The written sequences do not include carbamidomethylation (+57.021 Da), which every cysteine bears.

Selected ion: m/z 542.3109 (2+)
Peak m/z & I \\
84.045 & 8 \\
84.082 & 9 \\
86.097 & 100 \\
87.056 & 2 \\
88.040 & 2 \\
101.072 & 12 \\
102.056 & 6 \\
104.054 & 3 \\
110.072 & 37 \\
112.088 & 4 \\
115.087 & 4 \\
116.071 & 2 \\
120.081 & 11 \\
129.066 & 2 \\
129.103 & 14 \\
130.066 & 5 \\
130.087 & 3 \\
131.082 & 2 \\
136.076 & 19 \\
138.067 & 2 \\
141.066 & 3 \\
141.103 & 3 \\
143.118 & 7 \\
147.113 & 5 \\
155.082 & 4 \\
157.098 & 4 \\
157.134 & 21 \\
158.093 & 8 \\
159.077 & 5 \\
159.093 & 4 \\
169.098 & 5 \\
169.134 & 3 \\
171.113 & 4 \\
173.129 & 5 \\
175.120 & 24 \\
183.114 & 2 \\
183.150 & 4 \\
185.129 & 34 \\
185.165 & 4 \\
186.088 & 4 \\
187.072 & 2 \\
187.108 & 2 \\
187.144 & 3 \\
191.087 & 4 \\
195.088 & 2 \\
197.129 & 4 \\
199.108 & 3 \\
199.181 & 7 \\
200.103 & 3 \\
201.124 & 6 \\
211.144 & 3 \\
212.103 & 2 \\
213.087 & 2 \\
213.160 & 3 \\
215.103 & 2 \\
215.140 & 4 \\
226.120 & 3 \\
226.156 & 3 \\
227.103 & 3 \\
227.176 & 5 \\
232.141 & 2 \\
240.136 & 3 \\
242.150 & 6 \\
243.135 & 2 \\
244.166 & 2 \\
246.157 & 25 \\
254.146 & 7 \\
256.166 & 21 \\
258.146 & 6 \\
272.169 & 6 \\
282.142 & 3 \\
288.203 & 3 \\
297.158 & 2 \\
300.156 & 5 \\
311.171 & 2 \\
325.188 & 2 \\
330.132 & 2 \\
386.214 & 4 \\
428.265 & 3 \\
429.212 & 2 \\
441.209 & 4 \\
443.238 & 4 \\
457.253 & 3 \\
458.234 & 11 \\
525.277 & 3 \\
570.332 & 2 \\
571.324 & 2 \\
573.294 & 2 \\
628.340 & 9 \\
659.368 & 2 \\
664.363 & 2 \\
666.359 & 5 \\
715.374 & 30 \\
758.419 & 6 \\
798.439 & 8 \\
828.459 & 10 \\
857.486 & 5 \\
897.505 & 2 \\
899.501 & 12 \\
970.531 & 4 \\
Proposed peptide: IAALSGIPDAR, 99%
Formula: C47H82N14O15
Calculated monoisotopic mass: 1082.6084 Da
Precursor error: -1.1 ppm
Intensity explained: 53%
Backbone bonds with an ion: 9 of 10
Species: Streptomyces rimosus
Precursor neutral mass: 1082.607 Da
Order taken from the database: P8-D9
Fragment annotation: 86.10 imm. L/I | 88.04 imm. D | 112.09 imm. R-NH3 | 143.12 internal-GI-CO | 157.13 a2 | 158.09 y1-NH3 | 159.08 internal-DA-CO | 171.11 internal-GI | 173.13 internal-LS-CO | 175.12 y1 | 183.11 internal-LS-H2O | 183.15 internal-IP-CO | 185.13 b2 | 187.07 internal-DA | 201.12 internal-LS | 211.14 internal-IP | 213.09 internal-PD | 240.14 internal-LSG-H2O | 246.16 y2 | 256.17 b3 | 258.15 internal-LSG | 441.21 y4-NH3 | 458.23 y4 | 571.32 y5 | 628.34 y6 | 715.37 y7 | 828.46 y8 | 899.50 y9 | 970.53 y10

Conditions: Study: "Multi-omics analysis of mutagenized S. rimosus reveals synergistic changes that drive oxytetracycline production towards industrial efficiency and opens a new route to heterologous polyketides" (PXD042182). The material is from Streptomyces rimosus subsp. rimosus. The sample: material: cells. Digested with trypsin. Run on Q Exactive HF. The peak lists were processed by MaxQuant, which moves fragments of known charge to their 1+ m/z.